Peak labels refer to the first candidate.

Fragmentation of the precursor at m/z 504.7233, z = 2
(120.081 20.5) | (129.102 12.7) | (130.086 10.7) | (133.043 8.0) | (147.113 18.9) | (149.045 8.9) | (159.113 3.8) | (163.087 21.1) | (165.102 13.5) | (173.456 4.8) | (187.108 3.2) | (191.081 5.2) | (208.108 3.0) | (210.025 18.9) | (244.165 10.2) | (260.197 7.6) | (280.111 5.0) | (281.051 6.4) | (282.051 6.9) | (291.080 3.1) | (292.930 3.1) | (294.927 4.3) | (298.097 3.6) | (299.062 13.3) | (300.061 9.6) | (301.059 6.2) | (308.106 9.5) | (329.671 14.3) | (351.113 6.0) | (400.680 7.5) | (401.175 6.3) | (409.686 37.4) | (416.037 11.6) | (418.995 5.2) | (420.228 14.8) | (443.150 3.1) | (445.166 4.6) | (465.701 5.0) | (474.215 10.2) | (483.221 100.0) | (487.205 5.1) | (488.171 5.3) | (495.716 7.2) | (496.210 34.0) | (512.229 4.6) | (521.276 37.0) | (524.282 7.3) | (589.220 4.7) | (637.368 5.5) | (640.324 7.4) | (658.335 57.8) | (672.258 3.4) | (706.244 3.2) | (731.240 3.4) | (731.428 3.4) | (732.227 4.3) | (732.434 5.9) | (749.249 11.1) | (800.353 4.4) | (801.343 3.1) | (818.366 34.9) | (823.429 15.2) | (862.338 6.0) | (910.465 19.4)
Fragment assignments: 147.113 y(1); 260.197 y(2); 420.228 y(3); 521.276 y(4); 658.335 y(5); 329.671 y(5)++; 818.366 y(6); 409.686 y(6)++; 191.081 b(1); 351.113 b(2); 488.171 b(3); 589.220 b(4); 749.249 b(5); 862.338 b(6); 129.102 y(1)-H2O; 130.086 y(1)-NH3; 640.324 y(5)-H2O; 800.353 y(6)-H2O; 801.343 y(6)-NH3; 400.680 y(6)-H2O++; 401.175 y(6)-NH3++; 731.240 b(5)-H2O; 163.087 a(1); 495.716 prec-H2O++; 496.210 prec-NH3++; 298.097 int C[Carbamidomethyl]H; 512.229 int HTC[Carbamidomethyl]L; 120.081 imm. F; 133.043 imm. C(cam)
Putative peptide: [Carbamyl]-FC[Carbamidomethyl]HTC[Carbamidomethyl]LK (0.90)
Mass error: +0.3 ppm; Share of listed intensity explained: 55%

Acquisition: The sample under study is from Dehalococcoides mccartyi CBDB1. Conditions of this sample: strain: CBDB1; material: cells; medium: carbonate-buffered synthetic medium with acetate, hydrogen and 1,2,3-trichlorobenzene. enzyme=trypsin.